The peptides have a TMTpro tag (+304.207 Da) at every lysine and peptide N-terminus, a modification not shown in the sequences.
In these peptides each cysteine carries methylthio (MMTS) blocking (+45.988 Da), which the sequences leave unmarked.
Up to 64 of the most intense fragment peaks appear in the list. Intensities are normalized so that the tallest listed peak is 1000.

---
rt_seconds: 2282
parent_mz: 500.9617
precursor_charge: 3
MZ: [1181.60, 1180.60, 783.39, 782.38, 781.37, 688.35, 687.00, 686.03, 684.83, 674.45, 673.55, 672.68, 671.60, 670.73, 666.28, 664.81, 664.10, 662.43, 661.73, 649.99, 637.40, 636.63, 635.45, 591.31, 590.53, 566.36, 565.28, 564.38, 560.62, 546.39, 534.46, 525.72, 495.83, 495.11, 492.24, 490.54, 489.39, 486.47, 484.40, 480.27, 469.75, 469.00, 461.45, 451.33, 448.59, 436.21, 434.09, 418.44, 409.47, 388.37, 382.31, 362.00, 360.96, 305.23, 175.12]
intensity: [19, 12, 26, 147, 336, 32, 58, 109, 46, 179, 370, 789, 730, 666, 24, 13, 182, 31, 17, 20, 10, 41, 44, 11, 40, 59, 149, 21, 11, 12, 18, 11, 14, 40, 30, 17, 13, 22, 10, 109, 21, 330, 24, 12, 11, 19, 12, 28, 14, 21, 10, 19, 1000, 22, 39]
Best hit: METDIKR 0.95
Elemental formula: C52[13C]14H115N13[15N]4O19S
Monoisotopic mass: 1499.8627 Da
Precursor mass error: +0.4 ppm
Share of listed intensity explained: 39%
Cleavages seen: 4 of 6
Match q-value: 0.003
Protein: Protein LLP homolog (LLPH, Q9BRT6)
Taxon: Homo sapiens
Order not shown by the fragments: M1-E2, I5-K6
Ion assignments:
360.96 → y3^2
781.37 → b4
469.00 → y5^2
664.10 → b6^2
565.28 → b2
782.38 → b4 M+1
566.36 → b2 M+1
495.11 → precursor-H2O^3
590.53 → y2-NH3
175.12 → y1
418.44 → y4^2
666.28 → b3

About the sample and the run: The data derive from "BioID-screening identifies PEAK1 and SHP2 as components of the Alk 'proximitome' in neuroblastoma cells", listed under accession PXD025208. The analysed material came from Homo sapiens. Recorded for this sample: strain: neuroblastoma cell line expressing inducible ALK-BirA*; material: cells; extract: streptavidin pull-down of biotinylated proteins. Digestion of the proteins employed trypsin. Run on Orbitrap Fusion Lumos, fragmented with CID. Fragment masses are of low resolution, good to about 0.5 m/z.